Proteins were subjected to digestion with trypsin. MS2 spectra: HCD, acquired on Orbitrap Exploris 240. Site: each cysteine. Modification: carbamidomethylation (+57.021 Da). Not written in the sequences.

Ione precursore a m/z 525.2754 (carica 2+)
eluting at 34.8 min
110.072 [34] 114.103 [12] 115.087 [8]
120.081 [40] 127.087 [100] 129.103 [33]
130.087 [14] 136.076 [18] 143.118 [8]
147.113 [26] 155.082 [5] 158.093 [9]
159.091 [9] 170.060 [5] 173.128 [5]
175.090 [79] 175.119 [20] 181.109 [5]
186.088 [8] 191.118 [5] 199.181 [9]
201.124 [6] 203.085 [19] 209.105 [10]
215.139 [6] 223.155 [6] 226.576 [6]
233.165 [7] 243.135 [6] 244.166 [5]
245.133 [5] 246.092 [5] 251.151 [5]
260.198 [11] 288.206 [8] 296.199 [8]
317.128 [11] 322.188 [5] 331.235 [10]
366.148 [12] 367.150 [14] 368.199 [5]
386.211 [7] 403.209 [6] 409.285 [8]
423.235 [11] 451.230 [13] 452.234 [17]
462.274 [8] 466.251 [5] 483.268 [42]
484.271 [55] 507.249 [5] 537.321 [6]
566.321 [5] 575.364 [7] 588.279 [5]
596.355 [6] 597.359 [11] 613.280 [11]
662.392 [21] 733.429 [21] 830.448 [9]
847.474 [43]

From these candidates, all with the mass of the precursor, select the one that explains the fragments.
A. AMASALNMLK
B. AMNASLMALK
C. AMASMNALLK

Answer: B

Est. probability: 90%
Fragment matches: y1-H2O at 129.103; y1-NH3 at 130.087; y1 at 147.113; a2 at 175.090; b2 at 203.085; y2 at 260.198; b3 at 317.128; y3 at 331.235; y4 at 462.274; y5 at 575.364; b6 at 588.279; y6 at 662.392; y7 at 733.429; y8-NH3 at 830.448; y8 at 847.474